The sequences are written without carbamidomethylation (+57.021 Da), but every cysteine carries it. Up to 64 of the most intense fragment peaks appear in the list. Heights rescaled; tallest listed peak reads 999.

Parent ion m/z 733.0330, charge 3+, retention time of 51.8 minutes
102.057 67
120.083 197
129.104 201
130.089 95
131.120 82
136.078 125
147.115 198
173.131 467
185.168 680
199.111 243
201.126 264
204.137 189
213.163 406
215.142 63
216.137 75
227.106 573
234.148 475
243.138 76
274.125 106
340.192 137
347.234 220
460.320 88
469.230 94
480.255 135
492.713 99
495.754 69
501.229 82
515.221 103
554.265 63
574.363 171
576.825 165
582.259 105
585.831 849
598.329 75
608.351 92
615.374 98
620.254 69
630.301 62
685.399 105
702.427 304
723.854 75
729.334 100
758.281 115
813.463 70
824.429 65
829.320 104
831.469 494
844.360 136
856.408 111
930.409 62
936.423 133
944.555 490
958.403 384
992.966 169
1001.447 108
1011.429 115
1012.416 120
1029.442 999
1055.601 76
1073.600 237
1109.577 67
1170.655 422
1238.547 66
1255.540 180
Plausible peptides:
  VILCNEETESDWLKFEGK | 0.90
Modifications: only the fixed ones
Chemical formula: C97H149N23O33S
Theoretical neutral mass: 2196.0409 Da
Error: +16.5 ppm
Bonds covered: 8 of 17
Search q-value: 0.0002
Measured neutral mass: 2196.077 Da
Ion assignments:
- Imm-E, 102.057
- Imm-F, 120.083
- y1-H2O, 129.104
- y1-NH3, 130.089
- y1, 147.115
- a2, 185.168
- y2, 204.137
- b2, 213.163
- y4, 480.255
- y5, 608.351
- y14++, 856.408
- y15++, 936.423
- y16++, 992.966
- y9, 1109.577

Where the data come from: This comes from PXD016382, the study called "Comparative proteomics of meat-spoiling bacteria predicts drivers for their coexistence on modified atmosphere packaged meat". Conditions of this sample: material: bacterial cells; medium: meat simulation medium; time: exponential growth phase. The enzyme used for digestion was trypsin. MS/MS on Q Exactive HF-X, fragmentation by HCD.